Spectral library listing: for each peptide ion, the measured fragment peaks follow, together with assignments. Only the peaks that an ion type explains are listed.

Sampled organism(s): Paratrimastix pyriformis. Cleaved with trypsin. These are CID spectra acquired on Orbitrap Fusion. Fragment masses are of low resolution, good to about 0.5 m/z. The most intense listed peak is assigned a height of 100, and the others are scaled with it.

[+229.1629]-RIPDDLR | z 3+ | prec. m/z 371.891
```
ion 175.16: 2 "y1"
ion 288.26: 50 "y2"
ion 308.10: 3 "y5^2+"
ion 356.29: 15 "b4^2+"
ion 364.95: 2 "y6^2+"
ion 403.31: 4 "y3"
ion 413.70: 100 "b5^2+"
ion 470.17: 3 "b6^2+"
ion 482.36: 5 "b2-NH3"
```
Assignment confidence: near certain

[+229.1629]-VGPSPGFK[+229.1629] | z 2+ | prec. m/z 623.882
```
ion 301.25: 67 "a1"
ion 329.25: 100 "b1"
ion 376.32: 45 "y1"
ion 377.34: 13 "y1 isotope"
ion 386.32: 54 "b2"
ion 523.34: 20 "y2"
ion 570.32: 59 "b4"
ion 580.21: 14 "y3"
ion 615.33: 75 "prec-H2O^2+"
ion 660.36: 6 "y4-NH3"
ion 677.29: 68 "y4"
ion 844.42: 17 "y6-NH3"
ion 861.44: 38 "y6"
ion 871.39: 10 "b7"
ion 918.48: 81 "y7"
```
Assignment confidence: near certain